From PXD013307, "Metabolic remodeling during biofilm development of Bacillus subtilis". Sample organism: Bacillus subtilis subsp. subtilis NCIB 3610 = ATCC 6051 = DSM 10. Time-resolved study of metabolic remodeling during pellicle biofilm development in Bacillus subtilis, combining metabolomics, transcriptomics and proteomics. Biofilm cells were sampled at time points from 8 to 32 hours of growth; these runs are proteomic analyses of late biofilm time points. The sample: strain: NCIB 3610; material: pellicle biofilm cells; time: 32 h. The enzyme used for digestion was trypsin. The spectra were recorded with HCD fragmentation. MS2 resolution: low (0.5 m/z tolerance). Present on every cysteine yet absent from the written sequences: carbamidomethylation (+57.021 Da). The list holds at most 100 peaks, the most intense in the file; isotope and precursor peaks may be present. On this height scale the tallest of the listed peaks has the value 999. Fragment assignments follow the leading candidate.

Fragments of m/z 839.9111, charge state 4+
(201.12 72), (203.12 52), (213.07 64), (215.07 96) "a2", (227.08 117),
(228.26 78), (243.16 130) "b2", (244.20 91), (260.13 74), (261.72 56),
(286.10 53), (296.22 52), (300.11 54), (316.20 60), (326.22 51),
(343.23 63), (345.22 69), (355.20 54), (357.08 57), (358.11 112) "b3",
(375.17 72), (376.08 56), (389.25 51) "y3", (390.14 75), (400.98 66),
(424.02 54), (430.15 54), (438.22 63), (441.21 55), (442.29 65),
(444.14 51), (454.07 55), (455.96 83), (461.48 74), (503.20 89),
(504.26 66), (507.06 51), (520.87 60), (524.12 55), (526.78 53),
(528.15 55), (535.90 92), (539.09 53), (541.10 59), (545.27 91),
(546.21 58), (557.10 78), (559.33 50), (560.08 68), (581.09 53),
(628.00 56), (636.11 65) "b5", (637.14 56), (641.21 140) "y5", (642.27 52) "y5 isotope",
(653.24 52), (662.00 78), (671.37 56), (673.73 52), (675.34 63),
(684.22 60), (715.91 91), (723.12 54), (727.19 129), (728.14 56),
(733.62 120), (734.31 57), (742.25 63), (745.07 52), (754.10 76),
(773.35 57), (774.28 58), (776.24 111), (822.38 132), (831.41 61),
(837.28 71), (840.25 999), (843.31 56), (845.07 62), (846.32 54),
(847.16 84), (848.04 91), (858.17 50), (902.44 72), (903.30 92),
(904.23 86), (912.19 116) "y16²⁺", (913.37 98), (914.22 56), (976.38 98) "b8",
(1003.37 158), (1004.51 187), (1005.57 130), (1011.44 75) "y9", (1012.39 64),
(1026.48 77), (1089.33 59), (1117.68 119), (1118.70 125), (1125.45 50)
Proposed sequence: IEDYDLLNDENSIENIVDQIASVIHDNQK
ID confidence: 0.99
Other candidates: n/a
Modifications: none
Molecular formula: C143H226N38O55
Explained intensity: 11%
Bond coverage: 8 of 28
Protein: Deoxyadenosine/deoxycytidine kinase (dck, P37529)
Position in protein: 188-216
Protein's organism: Bacillus subtilis
Stretches of unproven order: I1-E2, Y4-D5, L6-N8, D9-I13, E14-I20, A21-I24, H25-D26, N27-K29